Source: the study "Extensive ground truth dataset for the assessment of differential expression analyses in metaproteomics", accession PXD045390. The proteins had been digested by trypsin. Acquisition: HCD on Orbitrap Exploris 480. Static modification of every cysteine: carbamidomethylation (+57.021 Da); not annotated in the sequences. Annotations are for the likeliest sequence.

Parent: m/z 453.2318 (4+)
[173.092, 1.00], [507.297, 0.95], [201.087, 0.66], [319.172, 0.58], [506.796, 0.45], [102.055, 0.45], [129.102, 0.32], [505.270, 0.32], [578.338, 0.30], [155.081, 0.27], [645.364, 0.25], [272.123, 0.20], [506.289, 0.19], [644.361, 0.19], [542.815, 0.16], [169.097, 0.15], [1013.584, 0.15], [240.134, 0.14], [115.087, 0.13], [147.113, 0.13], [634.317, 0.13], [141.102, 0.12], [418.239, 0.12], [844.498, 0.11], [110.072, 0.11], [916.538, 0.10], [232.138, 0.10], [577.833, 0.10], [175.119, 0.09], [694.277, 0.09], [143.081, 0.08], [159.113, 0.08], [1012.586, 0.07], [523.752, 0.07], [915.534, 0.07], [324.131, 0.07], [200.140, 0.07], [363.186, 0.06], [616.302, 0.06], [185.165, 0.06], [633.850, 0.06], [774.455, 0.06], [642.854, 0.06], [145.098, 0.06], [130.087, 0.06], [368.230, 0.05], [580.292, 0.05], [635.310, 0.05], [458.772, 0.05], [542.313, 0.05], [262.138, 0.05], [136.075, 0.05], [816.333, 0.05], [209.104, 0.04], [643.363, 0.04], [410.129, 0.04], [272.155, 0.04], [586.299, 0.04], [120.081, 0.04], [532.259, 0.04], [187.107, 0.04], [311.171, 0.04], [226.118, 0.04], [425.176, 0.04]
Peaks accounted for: y1 at 175.119 | y2 at 232.138 | y3 at 319.172 | y4 at 418.239 | y5 at 505.270 | y6 at 634.317 | b10 2+ at 532.259 | y6-H2O at 616.302 | b10-NH3 2+ at 523.752 | b11-NH3 2+ at 580.292 | E immonium at 102.055 | H immonium at 110.072
Candidates:
#1 QIHSEGKGPEIESVSGR (90%)
Modified residues: none
Chemical formula: C75H124N24O28
Monoisotopic mass: 1808.9017 Da
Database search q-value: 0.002
Neutral mass: 1808.898 Da